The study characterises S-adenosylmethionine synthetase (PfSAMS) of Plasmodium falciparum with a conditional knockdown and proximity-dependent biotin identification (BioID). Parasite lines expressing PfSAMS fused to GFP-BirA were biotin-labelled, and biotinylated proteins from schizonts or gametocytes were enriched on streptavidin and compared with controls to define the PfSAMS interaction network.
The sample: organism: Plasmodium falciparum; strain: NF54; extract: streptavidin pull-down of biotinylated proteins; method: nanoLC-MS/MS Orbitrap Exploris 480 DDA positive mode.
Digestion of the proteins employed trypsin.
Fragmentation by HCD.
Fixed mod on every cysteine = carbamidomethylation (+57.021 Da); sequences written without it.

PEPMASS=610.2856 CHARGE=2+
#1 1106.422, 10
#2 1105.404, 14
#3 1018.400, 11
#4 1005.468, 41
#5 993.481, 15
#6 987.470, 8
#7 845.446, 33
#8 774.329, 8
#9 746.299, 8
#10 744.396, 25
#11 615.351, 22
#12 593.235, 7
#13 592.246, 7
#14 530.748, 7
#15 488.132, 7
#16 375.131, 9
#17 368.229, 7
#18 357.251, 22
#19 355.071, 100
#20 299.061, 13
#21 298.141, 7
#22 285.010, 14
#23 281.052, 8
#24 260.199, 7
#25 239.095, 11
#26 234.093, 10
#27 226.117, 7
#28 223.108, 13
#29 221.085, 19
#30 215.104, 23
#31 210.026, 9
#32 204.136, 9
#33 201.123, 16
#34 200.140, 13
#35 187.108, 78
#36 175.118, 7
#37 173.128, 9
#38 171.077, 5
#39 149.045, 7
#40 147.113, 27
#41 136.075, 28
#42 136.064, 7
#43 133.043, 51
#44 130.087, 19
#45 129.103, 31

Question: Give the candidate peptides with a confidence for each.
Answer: DVCTEGSNPLK
Conf.: high, 99%

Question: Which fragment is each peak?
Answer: 129.10: y(1)-H2O, 130.09: y(1)-NH3, 133.04: immonium C(cam), 147.11: y(1), 187.11: a(2), 215.10: b(2), 260.20: y(2), 357.25: y(3), 375.13: b(3), 615.35: y(6), 744.40: y(7), 845.45: y(8), 987.47: y(9)-H2O, 1005.47: y(9)

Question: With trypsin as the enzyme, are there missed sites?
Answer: None.

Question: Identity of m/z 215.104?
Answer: It is b(2) at m/z 215.104: the first 2 residues (DV), charge 1+.

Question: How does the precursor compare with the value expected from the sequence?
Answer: The calculated m/z is 610.2848, so the error is +1.3 ppm.